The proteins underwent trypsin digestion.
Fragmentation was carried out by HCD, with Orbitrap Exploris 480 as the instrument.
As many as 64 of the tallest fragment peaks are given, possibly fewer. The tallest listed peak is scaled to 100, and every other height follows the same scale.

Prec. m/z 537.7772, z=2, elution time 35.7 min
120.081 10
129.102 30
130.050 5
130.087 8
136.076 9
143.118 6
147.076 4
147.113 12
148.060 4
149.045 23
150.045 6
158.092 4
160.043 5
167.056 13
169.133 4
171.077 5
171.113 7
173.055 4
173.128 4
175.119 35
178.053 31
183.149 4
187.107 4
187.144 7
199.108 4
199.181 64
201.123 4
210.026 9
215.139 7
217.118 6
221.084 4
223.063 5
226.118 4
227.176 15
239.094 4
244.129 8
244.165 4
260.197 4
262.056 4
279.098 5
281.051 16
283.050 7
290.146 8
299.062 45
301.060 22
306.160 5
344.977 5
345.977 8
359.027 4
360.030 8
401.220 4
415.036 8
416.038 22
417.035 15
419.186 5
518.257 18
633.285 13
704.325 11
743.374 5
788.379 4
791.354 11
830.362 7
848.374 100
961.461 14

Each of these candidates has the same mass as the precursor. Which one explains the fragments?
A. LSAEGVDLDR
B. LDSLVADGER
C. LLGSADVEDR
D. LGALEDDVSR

C

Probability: 99%
Peak annotations:
143.118 → int. LG-CO
158.092 → y(1)-NH3
171.113 → int. LG
175.119 → y(1)
199.181 → a(2)
227.176 → b(2)
290.146 → y(2)
419.186 → y(3)
518.257 → y(4)
633.285 → y(5)
704.325 → y(6)
791.354 → y(7)
830.362 → y(8)-H2O
848.374 → y(8)
961.461 → y(9)